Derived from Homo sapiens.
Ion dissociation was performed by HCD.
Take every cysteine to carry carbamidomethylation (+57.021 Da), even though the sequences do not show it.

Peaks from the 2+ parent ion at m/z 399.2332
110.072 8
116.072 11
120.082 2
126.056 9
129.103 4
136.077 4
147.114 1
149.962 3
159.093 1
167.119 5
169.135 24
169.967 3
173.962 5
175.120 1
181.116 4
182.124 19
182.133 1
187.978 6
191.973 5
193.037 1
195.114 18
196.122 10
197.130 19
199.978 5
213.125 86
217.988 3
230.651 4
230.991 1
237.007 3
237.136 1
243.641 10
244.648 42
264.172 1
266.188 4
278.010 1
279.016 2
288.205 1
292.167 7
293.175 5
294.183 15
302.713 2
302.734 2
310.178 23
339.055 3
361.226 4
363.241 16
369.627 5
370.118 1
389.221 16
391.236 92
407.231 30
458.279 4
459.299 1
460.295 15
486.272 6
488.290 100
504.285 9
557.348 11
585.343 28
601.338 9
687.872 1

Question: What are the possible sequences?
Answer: PVPPPPPP
Confidence: confident, 99%

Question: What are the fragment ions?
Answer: 488.290 is b5, 391.236 is b4, 213.125 is y2, 407.231 is y4, 585.343 is b6, 169.135 is a2, 310.178 is y3, 197.130 is b2, 195.114 is y2-H2O, 389.221 is y4-H2O, 363.241 is a4, 294.183 is b3, 460.295 is a5, 116.072 is y1, 557.348 is a6, 504.285 is y5, 601.338 is y6, 292.167 is y3-H2O, 486.272 is internal-PPPPP, 266.188 is a3

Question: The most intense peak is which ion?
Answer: The ion b5 gives the peak at m/z 488.290; it corresponds to the first 5 residues (PVPPP), charge 1+.